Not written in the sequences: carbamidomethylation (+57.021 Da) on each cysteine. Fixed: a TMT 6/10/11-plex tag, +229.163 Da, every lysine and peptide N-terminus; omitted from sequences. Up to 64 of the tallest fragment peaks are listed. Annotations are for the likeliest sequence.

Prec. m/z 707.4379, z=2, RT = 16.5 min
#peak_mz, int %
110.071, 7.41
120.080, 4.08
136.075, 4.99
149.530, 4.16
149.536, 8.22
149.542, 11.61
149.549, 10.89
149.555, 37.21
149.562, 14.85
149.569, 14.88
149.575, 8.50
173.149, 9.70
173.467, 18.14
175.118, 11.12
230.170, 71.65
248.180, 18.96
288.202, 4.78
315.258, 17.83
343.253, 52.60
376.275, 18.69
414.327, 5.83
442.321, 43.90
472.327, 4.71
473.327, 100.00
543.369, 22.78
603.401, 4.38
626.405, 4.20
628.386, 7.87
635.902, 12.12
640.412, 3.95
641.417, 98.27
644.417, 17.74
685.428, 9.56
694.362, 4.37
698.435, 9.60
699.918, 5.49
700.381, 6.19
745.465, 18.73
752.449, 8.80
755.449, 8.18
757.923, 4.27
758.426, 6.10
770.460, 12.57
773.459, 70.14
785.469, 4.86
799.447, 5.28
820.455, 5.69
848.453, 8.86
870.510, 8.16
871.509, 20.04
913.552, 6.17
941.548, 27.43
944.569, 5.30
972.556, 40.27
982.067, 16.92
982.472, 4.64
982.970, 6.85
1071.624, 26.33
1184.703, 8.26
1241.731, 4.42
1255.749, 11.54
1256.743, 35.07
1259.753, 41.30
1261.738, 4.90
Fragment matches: y1 +K 376.275, y2 +P 473.327, y4 +PA 641.417, y5 +E 770.460, y6 +T 871.509, y7 +T 972.556, y8 +V 1071.624, b1 +L 343.253, b2 +V 442.321, b3 +T 543.369, b4 +T 644.417, b5 +E 773.459, b6 +P 870.510, b7 +A 941.548, y5-H2O 752.449, b4-H2O 626.405, b5-H2O 755.449, a1 315.258, a2 414.327, a5 745.465, a7 913.552, parent-H2O++ 698.435, tag ion 230.170
Rank 1: LVTTEPAPK
Reliability: 99%
Mods: only the fixed ones
Theoretical neutral mass: 1412.8645 Da
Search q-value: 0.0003
Source protein: peptidylprolyl isomerase (CTHT_0005290, G0RY38)
Position in protein: 302-310
Species: Chaetomium thermophilum
Observed mass: 1412.861 Da

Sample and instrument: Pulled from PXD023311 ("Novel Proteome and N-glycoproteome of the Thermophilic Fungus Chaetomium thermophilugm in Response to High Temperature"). The sample material stems from Thermochaetoides thermophila. Sample conditions: strain: CGMCC 3.17990; material: mycelium; medium: CCM medium; time: 3 days growth; temperature: 30, 50 and 55 °C mixed in one TMT set; fraction: 6. Protease: trypsin. Fragmentation by HCD; spectra measured on Q Exactive Plus.